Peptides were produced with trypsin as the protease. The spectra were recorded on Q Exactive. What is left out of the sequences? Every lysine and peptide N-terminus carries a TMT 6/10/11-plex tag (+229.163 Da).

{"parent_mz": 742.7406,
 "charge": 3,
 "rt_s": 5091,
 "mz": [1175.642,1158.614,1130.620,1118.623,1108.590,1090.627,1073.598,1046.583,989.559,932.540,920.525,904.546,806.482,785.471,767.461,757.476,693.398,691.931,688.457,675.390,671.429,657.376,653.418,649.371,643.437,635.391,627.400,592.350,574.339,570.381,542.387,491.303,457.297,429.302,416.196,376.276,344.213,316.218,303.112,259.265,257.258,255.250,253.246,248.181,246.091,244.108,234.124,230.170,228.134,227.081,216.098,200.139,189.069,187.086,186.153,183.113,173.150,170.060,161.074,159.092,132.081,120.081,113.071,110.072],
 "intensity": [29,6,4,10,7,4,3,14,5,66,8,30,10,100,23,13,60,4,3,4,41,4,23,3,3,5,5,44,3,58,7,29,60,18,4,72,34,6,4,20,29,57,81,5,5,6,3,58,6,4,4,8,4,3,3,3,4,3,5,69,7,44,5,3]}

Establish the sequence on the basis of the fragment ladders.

Precursor m/z 742.7406 at 3+ works out to 2225.200 Da neutral mass.

y series, C-terminal end first, starting from the mass of water plus a proton (19.018):
y1 376.276: +357.258 = K(+229.16)
y2 491.303: +115.027 = D
y3 592.350: +101.047 = T
y4 693.398: +101.048 = T
y5 806.482: +113.084 = L/I
y6 920.525: +114.043 = N
y8 1108.590: +188.065 = possibly G + M, or S + T
End of the y ladder to MH+: 1117.62 = a gap, not read here

b series, N-terminal end first, starting from the mass of a proton (1.007):
b1 344.213: +343.206 = N with the terminal +229.16
b2 457.297: +113.084 = L/I
b3 570.381: +113.084 = L/I
b4 671.429: +101.048 = T
b5 785.471: +114.042 = N
b6 932.540: +147.069 = F
b7 1118.623: +186.083 = W
b8 1175.642: +57.019 = G

Joining the ladders at b 1175.642 and y 920.525: 131.05 = M

It matches NLLTNFWGMNLTTDK, which is 2225.192 Da by calculation. The ladders do not distinguish L from I.

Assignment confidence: 0.99
Assigned peaks: y1 = 376.276, y2 = 491.303, y3 = 592.350, y4 = 693.398, y5 = 806.482, y6 = 920.525, y8 = 1108.590, b1 = 344.213, b2 = 457.297, b3 = 570.381, b4 = 671.429, b5 = 785.471, b6 = 932.540, b7 = 1118.623, b8 = 1175.642, y3-H2O = 574.339, y4-H2O = 675.390, b4-H2O = 653.418, b5-H2O = 767.461, b8-NH3 = 1158.614, a1 = 316.218, a2 = 429.302, a3 = 542.387, a4 = 643.437, a5 = 757.476, a6 = 904.546, a7 = 1090.627, internal GM-CO = 161.074, internal GM = 189.069, internal NL-CO = 200.139, internal TN = 216.098, internal NL = 228.134, internal WG = 244.108, internal MN = 246.091, internal GMN = 303.112, internal GMNL = 416.196, F immonium = 120.081, W immonium = 159.092, intact tag = 230.170